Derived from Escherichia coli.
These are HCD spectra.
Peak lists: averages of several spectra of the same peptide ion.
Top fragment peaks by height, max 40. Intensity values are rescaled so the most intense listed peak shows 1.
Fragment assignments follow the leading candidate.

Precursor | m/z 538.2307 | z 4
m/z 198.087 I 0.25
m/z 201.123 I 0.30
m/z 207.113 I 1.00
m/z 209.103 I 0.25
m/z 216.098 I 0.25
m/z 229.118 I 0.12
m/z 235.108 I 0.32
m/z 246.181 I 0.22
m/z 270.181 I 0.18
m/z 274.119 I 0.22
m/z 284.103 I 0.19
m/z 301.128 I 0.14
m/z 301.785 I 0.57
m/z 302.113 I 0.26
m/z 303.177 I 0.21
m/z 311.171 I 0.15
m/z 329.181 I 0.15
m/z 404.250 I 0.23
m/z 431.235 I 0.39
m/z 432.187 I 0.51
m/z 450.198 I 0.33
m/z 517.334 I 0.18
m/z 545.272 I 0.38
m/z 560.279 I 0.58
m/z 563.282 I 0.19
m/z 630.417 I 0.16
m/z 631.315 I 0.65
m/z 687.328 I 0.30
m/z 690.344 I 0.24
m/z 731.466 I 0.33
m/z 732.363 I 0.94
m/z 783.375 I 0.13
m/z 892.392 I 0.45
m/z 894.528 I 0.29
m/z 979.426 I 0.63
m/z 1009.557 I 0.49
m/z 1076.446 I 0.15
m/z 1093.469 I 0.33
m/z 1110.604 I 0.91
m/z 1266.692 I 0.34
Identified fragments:
y2 303.177
y3 431.235
y4 560.279
y5 631.315
y6 732.363
y7 892.392
y8 979.426
y9 1093.469
b2 235.108
y9-NH3 1076.446
b4-H3PO4 432.187
b5-H3PO4 545.272
a2 207.113
int ID-CO 201.123
int ID 229.118
int DW-CO 274.119
int WN 301.128
int DW 302.113
Proposed sequence: SFNT[+79.9663]IIDWNSC[+57.0215]TAEQQR (confidence 65%); or SFNTIIDWNS[+79.9663]C[+57.0215]TAEQQR (confidence 30%); or S[+79.9663]FNTIIDWNSC[+57.0215]TAEQQR (confidence 5%)
Protein match: Histidinol dehydrogenase (hisD, P06988); Residues: 2-18; Organism: Escherichia coli